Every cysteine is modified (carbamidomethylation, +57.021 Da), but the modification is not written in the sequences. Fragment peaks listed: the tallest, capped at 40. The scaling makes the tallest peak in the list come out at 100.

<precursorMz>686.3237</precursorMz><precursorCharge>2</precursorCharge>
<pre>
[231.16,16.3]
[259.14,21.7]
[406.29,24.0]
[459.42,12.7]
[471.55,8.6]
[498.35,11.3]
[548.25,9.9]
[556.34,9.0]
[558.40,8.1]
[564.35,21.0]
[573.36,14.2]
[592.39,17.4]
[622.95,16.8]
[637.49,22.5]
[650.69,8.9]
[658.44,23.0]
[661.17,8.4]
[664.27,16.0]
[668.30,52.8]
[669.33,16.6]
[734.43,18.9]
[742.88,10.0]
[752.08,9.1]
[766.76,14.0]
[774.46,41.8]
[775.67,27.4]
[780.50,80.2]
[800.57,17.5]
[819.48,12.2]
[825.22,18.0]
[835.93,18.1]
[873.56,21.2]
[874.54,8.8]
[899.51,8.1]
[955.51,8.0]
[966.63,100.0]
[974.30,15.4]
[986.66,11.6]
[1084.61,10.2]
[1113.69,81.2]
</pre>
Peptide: [+26.0157]-TMFWSEFEIR
P(correct): 0.80
Runners-up: other - 0.20
Explained peaks: 231.16 a2; 259.14 b2; 406.29 b3; 564.35 y4 or a4; 592.39 b4; 622.95 y9^2+; 780.50 y6; 955.51 b7; 966.63 y7; 1084.61 b8; 1113.69 y8

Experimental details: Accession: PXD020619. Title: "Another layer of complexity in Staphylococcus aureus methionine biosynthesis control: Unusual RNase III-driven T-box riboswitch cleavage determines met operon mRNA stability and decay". The specimen is from Staphylococcus aureus subsp. aureus str. Newman. Proteins were digested with trypsin. Fragment m/z values are accurate only to about 0.5.